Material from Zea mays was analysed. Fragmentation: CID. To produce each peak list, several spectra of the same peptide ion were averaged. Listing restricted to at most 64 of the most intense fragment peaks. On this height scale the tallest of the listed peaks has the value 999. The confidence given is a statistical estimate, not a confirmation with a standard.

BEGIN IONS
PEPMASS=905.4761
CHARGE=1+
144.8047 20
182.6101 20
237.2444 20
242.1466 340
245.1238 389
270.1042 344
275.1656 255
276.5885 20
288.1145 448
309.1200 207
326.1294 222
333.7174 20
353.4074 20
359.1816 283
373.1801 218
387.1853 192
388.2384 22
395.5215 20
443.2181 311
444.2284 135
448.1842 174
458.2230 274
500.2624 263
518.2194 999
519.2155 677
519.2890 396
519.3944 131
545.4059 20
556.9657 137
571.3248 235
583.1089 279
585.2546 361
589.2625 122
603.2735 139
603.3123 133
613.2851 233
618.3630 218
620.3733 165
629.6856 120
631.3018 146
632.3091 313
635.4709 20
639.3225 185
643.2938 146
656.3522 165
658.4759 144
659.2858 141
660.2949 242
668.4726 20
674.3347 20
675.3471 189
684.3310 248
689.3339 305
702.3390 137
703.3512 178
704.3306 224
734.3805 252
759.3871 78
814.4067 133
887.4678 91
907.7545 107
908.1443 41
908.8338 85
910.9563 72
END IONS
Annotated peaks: 242.1466 is int IAG, 275.1656 is y3, 288.1145 is b3, 359.1816 is a4, 373.1801 is int MIAG, 387.1853 is b4, 518.2194 is b5, 519.2155 is b5 M+1, 519.2890 is y5, 603.3123 is a6, 613.2851 is b6-H2O, 618.3630 is y6, 631.3018 is b6, 674.3347 is a7, 684.3310 is b7-H2O, 702.3390 is b7
Potential peptides:
1. ATDVMIAGK (prob. 99%)
Modifications: none
Monoisotopic mass: 904.4688 Da
Backbone bonds with an ion: 5 of 8
Stretches of unproven order: A1-D3, G8-K9